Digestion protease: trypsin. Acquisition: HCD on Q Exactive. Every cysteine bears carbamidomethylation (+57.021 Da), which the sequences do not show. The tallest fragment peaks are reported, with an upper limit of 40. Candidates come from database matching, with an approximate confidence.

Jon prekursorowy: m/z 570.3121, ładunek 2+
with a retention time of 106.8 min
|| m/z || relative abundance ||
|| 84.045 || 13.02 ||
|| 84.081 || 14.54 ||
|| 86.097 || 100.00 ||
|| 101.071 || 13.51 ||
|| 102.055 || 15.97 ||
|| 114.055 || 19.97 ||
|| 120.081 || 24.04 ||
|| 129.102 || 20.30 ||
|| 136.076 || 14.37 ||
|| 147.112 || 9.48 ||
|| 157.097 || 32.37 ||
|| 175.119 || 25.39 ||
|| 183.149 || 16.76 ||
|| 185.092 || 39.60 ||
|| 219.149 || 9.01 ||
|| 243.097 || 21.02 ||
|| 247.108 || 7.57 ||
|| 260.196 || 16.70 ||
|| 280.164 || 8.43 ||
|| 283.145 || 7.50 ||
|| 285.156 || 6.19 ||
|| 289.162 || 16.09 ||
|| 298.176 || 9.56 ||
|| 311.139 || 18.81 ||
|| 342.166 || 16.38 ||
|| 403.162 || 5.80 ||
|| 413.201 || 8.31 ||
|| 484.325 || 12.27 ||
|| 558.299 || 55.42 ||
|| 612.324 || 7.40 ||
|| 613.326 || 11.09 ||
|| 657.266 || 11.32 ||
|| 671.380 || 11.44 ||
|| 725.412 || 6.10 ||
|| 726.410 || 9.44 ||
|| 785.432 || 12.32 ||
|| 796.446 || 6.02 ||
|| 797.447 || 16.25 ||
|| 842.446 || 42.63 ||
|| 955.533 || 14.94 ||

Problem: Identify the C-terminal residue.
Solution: R, that is, arginine.

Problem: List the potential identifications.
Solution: SPIGNLPTGQR
Confidence: confident

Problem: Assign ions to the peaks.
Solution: 84.05 Imm-Q-NH3; 86.10 Imm-L/I; 101.07 Imm-Q; 157.10 a2; 175.12 y1; 185.09 b2; 280.16 b3-H2O; 285.16 IGN internal; 298.18 b3; 558.30 y5; 671.38 y6; 785.43 y7; 842.45 y8; 955.53 y9